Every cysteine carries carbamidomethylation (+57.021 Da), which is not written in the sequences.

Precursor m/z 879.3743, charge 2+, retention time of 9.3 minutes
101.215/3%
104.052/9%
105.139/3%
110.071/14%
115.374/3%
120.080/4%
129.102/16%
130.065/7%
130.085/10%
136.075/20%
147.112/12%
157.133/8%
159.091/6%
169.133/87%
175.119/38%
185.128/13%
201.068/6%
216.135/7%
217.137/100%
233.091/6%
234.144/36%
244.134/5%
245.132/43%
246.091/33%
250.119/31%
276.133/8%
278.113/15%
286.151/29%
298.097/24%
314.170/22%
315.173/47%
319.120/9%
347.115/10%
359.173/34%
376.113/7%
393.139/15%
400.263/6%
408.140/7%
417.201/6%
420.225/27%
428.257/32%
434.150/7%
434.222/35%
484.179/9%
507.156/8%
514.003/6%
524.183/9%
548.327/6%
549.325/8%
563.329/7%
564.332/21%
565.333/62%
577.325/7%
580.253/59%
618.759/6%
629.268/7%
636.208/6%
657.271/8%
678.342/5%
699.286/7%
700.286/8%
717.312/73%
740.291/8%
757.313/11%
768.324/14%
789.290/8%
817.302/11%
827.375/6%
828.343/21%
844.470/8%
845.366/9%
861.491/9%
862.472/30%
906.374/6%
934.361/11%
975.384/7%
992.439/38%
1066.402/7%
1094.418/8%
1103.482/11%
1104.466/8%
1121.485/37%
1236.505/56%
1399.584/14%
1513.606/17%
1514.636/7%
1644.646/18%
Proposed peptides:
1) IMNYDEFQHCWSK [firm, 99%]
Mods: only the fixed ones | Chemical formula: C78H108N20O23S2 | Theoretical neutral mass: 1756.7338 Da | Precursor mass error: +0.2 ppm | Neutral mass: 1756.734 Da | Residues whose order the peaks leave open: none
Peak identities: a2 = 217.137, y5 = 717.312, y4 = 580.253, y9 = 1236.505, b2 = 245.132, y7 = 992.439, y8 = 1121.485, y2 = 234.144, b3 = 359.173, internal MN = 246.091, internal NY-CO = 250.119, y3 = 420.225, internal HC = 298.097, y6-NH3 = 828.343, imm. Y = 136.075, y12 = 1644.646, y11 = 1513.606, y1-H2O = 129.102, internal NY = 278.113, internal NYD = 393.139, y10 = 1399.584, imm. H = 110.071, y1 = 147.112, y11++ = 757.313, y8-H2O = 1103.482, y1-NH3 = 130.085, internal CW = 347.115, internal CW-CO = 319.120, imm. M = 104.052, y6 = 845.366, internal MNYD = 524.183, internal FQ = 276.133, y8-NH3 = 1104.466, y10++ = 700.286, internal CWS = 434.150, internal YDE = 408.140, y2-H2O = 216.135, y9++ = 618.759, imm. W = 159.091, imm. F = 120.080

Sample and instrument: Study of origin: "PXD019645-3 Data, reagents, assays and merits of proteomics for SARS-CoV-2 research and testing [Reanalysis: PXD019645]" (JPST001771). Cell lysates digested, peptides fractionated into many fractions (possibly stable isotope labelled), analysed by LC-MS/MS on an Orbitrap Fusion Lumos; reanalysed with MaxQuant. Enzymatic digestion was performed using trypsin. Instrument: Orbitrap Fusion Lumos.